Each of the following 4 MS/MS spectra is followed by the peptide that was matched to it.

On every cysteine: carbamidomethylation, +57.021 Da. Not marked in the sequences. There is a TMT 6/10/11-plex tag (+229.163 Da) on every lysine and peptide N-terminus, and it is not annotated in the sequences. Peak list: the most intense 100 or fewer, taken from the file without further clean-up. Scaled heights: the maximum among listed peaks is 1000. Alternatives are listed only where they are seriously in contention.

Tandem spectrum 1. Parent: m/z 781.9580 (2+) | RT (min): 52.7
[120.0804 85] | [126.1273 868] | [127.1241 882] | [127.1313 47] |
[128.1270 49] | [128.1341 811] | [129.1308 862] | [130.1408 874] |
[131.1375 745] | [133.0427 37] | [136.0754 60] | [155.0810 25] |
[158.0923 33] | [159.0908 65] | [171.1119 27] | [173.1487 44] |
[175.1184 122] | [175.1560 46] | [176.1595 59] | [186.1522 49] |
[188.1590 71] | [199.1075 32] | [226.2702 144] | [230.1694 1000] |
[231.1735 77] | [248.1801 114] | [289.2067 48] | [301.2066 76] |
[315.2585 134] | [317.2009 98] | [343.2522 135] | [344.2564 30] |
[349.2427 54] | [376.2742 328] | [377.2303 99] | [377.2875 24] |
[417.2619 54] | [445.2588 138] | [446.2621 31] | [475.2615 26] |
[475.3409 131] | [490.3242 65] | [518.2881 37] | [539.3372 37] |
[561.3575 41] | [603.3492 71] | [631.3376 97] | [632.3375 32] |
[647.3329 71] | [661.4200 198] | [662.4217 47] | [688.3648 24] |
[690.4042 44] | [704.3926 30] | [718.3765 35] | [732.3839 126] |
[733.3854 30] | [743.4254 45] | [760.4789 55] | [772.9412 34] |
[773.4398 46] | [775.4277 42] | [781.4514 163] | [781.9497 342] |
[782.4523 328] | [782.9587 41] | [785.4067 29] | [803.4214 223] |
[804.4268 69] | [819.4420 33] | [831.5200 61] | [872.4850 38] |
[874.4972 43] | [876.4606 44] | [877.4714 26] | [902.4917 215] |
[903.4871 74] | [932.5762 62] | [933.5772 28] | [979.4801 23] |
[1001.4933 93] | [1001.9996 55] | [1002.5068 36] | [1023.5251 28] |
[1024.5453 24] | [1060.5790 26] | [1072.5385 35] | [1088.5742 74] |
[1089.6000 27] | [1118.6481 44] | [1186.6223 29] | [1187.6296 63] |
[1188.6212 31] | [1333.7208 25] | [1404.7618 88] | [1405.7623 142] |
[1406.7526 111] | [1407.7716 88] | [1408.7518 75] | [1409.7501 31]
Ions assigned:
| m/z | ion |
|---|---|
| 376.27 | y1 +K |
| 475.34 | y2 +V |
| 661.42 | y3 +W |
| 760.48 | y4 +V |
| 831.52 | y5 +A |
| 932.58 | y6 +T |
| 1118.65 | y7 +W |
| 317.20 | b1 +S |
| 445.26 | b2 +Q |
| 631.34 | b3 +W |
| 732.38 | b4 +T |
| 803.42 | b5 +A |
| 902.49 | b6 +V |
| 1088.57 | b7 +W |
| 1187.63 | b8 +V |
| 785.41 | b5-H2O |
| 289.21 | a1 |
| 417.26 | a2 |
| 603.35 | a3 |
| 704.39 | a4 |
| 775.43 | a5 |
| 874.50 | a6 |
| 1060.58 | a7 |
| 772.94 | precursor-H2O++ |
| 773.44 | precursor-NH3++ |
| 781.95 | precursor++ |
| 159.09 | imm. W |
| 230.17 | whole tag |
| 126.13 | reporter |
| 127.12 | reporter |
| 127.13 | reporter |
| 128.13 | reporter |
| 128.13 | reporter |
| 129.13 | reporter |
| 130.14 | reporter |
| 131.14 | reporter |
| 231.17 | whole tag isotope |
| 446.26 | b2 isotope |
| 632.34 | b3 isotope |
| 662.42 | y3 isotope |
| 733.39 | b4 isotope |
| 782.45 | precursor++ isotope |
| 782.96 | precursor++ 2nd isotope |
| 804.43 | b5 isotope |
| 903.49 | b6 isotope |
| 933.58 | y6 isotope |
Peptide call: SQWTAVWVK
Reliability: confident
Alternative assignments: none close
Monoisotopic mass: 1561.9022 Da
Error: -0.5 ppm
Protein's organism: Homo sapiens
Precursor neutral mass: 1561.901 Da

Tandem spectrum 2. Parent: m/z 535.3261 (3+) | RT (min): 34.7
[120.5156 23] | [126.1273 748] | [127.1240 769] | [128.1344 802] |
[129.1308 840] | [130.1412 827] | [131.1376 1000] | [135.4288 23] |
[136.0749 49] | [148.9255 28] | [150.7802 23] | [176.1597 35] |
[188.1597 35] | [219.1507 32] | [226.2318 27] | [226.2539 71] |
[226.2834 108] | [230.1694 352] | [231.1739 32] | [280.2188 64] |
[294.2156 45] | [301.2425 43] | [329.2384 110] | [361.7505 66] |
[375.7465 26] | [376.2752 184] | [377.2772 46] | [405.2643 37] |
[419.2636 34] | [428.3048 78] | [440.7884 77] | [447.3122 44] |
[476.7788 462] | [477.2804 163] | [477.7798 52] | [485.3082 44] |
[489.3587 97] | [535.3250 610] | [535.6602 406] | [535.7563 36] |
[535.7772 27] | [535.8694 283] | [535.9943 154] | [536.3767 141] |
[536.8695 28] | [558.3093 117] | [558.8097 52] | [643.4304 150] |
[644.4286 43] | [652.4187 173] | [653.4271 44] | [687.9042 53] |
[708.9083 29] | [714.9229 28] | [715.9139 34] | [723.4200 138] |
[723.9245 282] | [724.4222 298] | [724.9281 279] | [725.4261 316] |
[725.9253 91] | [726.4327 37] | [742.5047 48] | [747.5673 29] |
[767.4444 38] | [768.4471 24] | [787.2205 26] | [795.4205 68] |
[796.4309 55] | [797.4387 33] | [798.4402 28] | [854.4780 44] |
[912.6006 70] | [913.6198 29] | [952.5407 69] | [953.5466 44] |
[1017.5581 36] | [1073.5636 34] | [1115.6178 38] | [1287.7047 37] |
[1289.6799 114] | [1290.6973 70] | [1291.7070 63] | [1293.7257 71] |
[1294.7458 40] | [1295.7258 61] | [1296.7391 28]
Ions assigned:
| m/z | ion |
|---|---|
| 376.28 | y1 +K |
| 489.36 | y2 +I |
| 652.42 | y3 +Y |
| 767.44 | y4 +D |
| 854.48 | y5 +S |
| 1017.56 | y6 +Y |
| 294.22 | b1++ +K |
| 375.75 | b2++ +Y |
| 419.26 | b3++ +S |
| 952.54 | b4 +D |
| 476.78 | b4++ |
| 1115.62 | b5 +Y |
| 558.31 | b5++ |
| 535.33 | precursor+++ |
| 136.07 | imm. Y |
| 230.17 | whole tag |
| 126.13 | reporter |
| 127.12 | reporter |
| 128.13 | reporter |
| 129.13 | reporter |
| 130.14 | reporter |
| 131.14 | reporter |
| 231.17 | whole tag isotope |
| 377.28 | y1 isotope |
| 477.28 | b4++ isotope |
| 477.78 | b4++ 2nd isotope |
| 535.66 | precursor+++ isotope |
| 558.81 | b5++ isotope |
| 653.43 | y3 isotope |
| 768.45 | y4 isotope |
| 953.55 | b4 isotope |
Peptide call: KYSDYIK
Reliability: confident
Alternative assignments: none close
Monoisotopic mass: 1602.9590 Da
Error: -1.6 ppm
Protein's organism: Homo sapiens
Precursor neutral mass: 1602.956 Da

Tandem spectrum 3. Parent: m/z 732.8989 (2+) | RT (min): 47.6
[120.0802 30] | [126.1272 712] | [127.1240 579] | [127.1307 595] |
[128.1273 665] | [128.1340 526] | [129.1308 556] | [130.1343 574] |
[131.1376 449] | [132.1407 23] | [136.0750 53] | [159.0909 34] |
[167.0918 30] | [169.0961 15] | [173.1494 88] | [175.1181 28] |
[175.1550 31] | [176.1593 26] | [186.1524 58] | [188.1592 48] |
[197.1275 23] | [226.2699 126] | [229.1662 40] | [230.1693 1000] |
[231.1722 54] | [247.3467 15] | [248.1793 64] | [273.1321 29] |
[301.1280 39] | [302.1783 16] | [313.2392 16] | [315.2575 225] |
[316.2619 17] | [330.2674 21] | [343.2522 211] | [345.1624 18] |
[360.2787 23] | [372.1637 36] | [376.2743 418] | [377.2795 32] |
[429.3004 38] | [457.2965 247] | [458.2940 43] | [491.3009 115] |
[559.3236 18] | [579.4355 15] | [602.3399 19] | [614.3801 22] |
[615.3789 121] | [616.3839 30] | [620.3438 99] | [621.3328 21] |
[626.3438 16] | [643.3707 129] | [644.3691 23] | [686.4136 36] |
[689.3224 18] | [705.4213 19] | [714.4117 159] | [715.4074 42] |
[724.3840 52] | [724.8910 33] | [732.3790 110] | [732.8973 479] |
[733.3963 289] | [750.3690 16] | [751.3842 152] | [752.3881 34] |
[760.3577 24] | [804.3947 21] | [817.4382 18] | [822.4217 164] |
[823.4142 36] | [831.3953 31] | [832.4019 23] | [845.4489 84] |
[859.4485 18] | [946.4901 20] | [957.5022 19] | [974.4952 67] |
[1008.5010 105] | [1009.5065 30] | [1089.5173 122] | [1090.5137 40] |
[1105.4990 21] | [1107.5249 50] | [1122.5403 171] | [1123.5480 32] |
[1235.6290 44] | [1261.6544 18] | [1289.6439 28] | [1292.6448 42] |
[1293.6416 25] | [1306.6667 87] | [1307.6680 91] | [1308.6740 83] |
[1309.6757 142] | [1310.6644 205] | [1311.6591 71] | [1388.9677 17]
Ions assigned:
| m/z | ion |
|---|---|
| 376.27 | y1 +K |
| 491.30 | y2 +D |
| 620.34 | y3 +E |
| 751.38 | y4 +M |
| 822.42 | y5 +A |
| 1008.50 | y6 +W |
| 1122.54 | y7 +N |
| 343.25 | b1 +I |
| 457.30 | b2 +N |
| 643.37 | b3 +W |
| 714.41 | b4 +A |
| 845.45 | b5 +M |
| 974.50 | b6 +E |
| 1089.52 | b7 +D |
| 602.34 | y3-H2O |
| 626.34 | b3-NH3 |
| 315.26 | a1 |
| 429.30 | a2 |
| 615.38 | a3 |
| 686.41 | a4 |
| 724.38 | precursor-NH3++ |
| 732.90 | precursor++ |
| 273.13 | internal NW-CO |
| 301.13 | internal NW |
| 372.16 | internal NWA |
| 159.09 | imm. W |
| 230.17 | whole tag |
| 126.13 | reporter |
| 127.12 | reporter |
| 127.13 | reporter |
| 128.13 | reporter |
| 128.13 | reporter |
| 129.13 | reporter |
| 130.13 | reporter |
| 131.14 | reporter |
| 132.14 | reporter isotope |
| 231.17 | whole tag isotope |
| 316.26 | a1 isotope |
| 377.28 | y1 isotope |
| 616.38 | a3 isotope |
| 644.37 | b3 isotope |
| 724.89 | precursor-NH3++ isotope |
| 733.40 | precursor++ isotope |
| 752.39 | y4 isotope |
| 1009.51 | y6 isotope |
| 1090.51 | b7 isotope |
| 1123.55 | y7 isotope |
Peptide call: INWAMEDK
Reliability: confident
Alternative assignments: none close
Monoisotopic mass: 1463.7848 Da
Error: -1.1 ppm
Protein's organism: Homo sapiens
Precursor neutral mass: 1463.783 Da

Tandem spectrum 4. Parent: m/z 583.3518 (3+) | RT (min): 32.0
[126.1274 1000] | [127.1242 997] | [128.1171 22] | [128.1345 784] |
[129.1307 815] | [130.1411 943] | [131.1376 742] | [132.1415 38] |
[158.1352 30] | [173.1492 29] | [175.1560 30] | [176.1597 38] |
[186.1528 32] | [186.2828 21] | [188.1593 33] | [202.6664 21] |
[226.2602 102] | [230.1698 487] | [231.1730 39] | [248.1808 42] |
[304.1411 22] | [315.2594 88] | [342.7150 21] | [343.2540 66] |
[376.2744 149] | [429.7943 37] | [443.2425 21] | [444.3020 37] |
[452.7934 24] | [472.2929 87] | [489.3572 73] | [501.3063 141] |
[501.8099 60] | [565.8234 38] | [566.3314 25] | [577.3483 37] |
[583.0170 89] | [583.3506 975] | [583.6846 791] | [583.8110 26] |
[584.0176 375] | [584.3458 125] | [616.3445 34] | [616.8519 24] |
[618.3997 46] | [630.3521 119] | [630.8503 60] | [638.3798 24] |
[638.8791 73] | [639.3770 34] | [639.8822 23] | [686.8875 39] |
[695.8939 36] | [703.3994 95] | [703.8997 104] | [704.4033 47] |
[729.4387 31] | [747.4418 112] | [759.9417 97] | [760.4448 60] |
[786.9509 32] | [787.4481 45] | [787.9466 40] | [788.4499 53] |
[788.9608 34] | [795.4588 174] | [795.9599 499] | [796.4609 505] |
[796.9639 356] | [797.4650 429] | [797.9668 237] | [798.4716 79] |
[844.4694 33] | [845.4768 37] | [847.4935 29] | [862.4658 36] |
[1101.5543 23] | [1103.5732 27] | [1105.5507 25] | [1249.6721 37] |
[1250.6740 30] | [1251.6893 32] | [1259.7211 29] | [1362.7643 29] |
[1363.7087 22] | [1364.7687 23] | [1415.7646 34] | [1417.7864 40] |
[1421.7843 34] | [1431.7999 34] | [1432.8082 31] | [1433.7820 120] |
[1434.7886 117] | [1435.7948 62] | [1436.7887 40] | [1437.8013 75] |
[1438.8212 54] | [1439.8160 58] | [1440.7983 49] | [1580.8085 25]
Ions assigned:
| m/z | ion |
|---|---|
| 376.27 | y1 +K |
| 489.36 | y2 +I |
| 618.40 | y3 +E |
| 747.44 | y4 +E |
| 862.47 | y5 +D |
| 638.88 | y7++ +GK |
| 703.40 | y8++ +E |
| 343.25 | b1 +I |
| 472.29 | b2 +E |
| 501.31 | b5++ +GKD |
| 565.82 | b6++ +E |
| 630.35 | b7++ +E |
| 686.89 | b8++ +I |
| 729.44 | y4-H2O |
| 844.47 | y5-H2O |
| 1259.72 | y7-NH3 |
| 315.26 | a1 |
| 444.30 | a2 |
| 577.35 | precursor-H2O+++ |
| 583.35 | precursor+++ |
| 230.17 | whole tag |
| 126.13 | reporter |
| 127.12 | reporter |
| 128.13 | reporter |
| 129.13 | reporter |
| 130.14 | reporter |
| 131.14 | reporter |
| 132.14 | reporter isotope |
| 231.17 | whole tag isotope |
| 501.81 | b5++ isotope |
| 583.68 | precursor+++ isotope |
| 584.02 | precursor+++ 2nd isotope |
| 630.85 | b7++ isotope |
| 639.38 | y7++ isotope |
| 639.88 | y7++ 2nd isotope |
| 703.90 | y8++ isotope |
| 704.40 | y8++ 2nd isotope |
Peptide call: IEGKDEEIK
Reliability: confident
Alternative assignments: none close
Monoisotopic mass: 1747.0336 Da
Error: -0.0 ppm
Protein's organism: Homo sapiens
Precursor neutral mass: 1747.034 Da

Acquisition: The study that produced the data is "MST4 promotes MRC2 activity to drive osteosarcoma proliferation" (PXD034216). This one is from Homo sapiens. Recorded for this sample: strain: SaOS-2; material: osteosarcoma cells; tmt mix: MST4 overexpression and empty vector control, three replicates each. The protein sample was treated with trypsin for digestion. Fragmentation: HCD; instrument: Orbitrap Fusion.